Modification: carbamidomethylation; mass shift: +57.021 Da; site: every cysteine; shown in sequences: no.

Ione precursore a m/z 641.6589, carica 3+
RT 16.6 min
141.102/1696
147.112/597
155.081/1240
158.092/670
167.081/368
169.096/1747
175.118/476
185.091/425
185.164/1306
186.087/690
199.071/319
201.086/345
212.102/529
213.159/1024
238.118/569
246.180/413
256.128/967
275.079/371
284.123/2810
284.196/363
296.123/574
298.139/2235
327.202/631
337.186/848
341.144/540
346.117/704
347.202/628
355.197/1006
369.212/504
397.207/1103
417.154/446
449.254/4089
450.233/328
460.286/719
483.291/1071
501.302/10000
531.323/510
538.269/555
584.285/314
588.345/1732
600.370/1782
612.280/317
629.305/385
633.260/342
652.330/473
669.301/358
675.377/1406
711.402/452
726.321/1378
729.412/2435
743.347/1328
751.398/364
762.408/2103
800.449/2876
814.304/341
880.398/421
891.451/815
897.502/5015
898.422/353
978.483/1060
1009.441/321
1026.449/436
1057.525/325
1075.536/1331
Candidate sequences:
* VLACNAGGPGEPAEVPGTVK - 99%
Modifications: only the fixed ones | Mass error: -1.0 ppm | Backbone bonds with an ion: 11 of 19 | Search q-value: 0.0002 | Protein: Titin (Ttn, A2ASS6) | Protein positions: 31896-31915 | Organism: Mus musculus | Neutral mass: 1921.955 Da
Interpreted peaks: 141.102: internal PA-CO, 147.112: y1, 155.081: internal GP, 169.096: internal PA, 185.164: a2, 201.086: internal AE, 212.102: internal GGP, 213.159: b2, 238.118: internal PGT-H2O, 246.180: y2, 256.128: internal PGT, 275.079: internal CN, 284.123: internal PGE, 284.196: b3, 298.139: internal EPA, 341.144: internal GPGE, 346.117: internal ACN, 355.197: internal VPGT, 397.207: internal PAEV, 417.154: internal ACNA, 449.254: y9++, 483.291: y5-H2O, 501.302: y5, 600.370: y6, 612.280: b6-NH3, 629.305: b6, 669.301: b7-NH3, 711.402: y7-H2O, 726.321: b8-NH3, 729.412: y7, 743.347: b8, 800.449: y8, 880.398: b10-NH3, 897.502: y9, 1009.441: b11-NH3
Looks chimeric with: NAADNFSEPSESSGAITAR/3 at m/z 641.96, with 175.118: y1, 186.087: b2, 347.202: y3, 460.286: y4, 531.323: y5, 588.345: y6, 633.260: b6, 675.377: y7, 762.408: y8, 891.451: y9, 978.483: y10, 1075.536: y11

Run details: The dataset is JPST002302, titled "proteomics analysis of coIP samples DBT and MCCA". Sample from Mus musculus. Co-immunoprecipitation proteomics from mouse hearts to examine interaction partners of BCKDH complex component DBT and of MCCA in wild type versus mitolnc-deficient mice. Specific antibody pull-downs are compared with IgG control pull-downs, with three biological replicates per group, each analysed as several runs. Recorded for this sample: genotype: wild type; treatment: anti-MCCA antibody pull-down. Digestion of the proteins employed trypsin. How were the spectra acquired? On Q Exactive, using HCD.